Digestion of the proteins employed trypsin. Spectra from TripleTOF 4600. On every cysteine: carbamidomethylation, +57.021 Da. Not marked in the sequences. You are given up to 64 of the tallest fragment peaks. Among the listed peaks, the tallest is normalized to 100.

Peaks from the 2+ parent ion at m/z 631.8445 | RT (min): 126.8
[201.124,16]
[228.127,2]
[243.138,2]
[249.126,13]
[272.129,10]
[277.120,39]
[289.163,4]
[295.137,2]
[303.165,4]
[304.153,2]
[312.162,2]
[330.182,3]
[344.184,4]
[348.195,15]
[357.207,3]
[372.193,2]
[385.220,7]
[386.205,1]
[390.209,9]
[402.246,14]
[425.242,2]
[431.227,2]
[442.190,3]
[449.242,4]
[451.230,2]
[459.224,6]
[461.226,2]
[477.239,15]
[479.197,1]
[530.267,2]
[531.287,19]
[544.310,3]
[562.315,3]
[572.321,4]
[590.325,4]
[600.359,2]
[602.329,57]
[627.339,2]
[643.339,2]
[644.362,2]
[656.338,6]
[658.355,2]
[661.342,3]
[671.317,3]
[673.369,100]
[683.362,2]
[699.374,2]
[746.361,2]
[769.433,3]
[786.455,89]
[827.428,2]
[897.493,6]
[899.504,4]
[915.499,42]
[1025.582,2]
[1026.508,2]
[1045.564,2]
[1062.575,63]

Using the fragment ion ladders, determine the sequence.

From precursor m/z 631.8445 and charge 2+, the neutral mass comes to 1261.674 Da.

In the y series, reading runs from the C-terminus and begins at water plus a proton (19.018):
y2 289.163: +270.145 = maybe N + R; order not shown
y3 402.246: +113.083 = L/I
y4 531.287: +129.041 = E
y5 602.329: +71.042 = A
y6 673.369: +71.040 = A
y7 786.455: +113.086 = L/I
y8 915.499: +129.044 = E
y9 1062.575: +147.076 = F
Intact peptide (MH+) less the final y ion: 200.11 = maybe L/I + S, or T + V; order not shown

b series, reading in from the N-terminus, initial value a proton (1.007):
b2 201.124: +200.117 = maybe L/I + S, or T + V; order not shown
b3 348.195: +147.071 = F
b4 477.239: +129.044 = E
b5 590.325: +113.086 = L/I

So far the sequence reads [200.117 Da]FELAAEL[270.145 Da], with masses in place of the unread parts. Leu and Ile weigh the same, so both are written L.

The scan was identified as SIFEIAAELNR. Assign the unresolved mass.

The gap of 200.117 is SI, calculated 200.116.
The gap of 270.145 is NR, calculated 270.144.
Calculated mass 1261.667 Da; observed 1261.674 Da.

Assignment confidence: 99%
Matched peaks:
673.37: y6
786.46: y7
1062.58: y9
602.33: y5
915.50: y8
277.12: internal FE
531.29: y4
201.12: b2
477.24: b4
348.20: b3
402.25: y3
249.13: internal FE-CO
272.13: internal AAE
390.21: internal IFE
385.22: y3-NH3
897.49: y8-H2O
459.22: b4-H2O
656.34: y6-NH3
449.24: y8-H2O^2+
590.33: b5
572.32: b5-H2O
289.16: y2
330.18: b3-H2O
769.43: y7-NH3
243.14: internal EI
372.19: internal IFE-H2O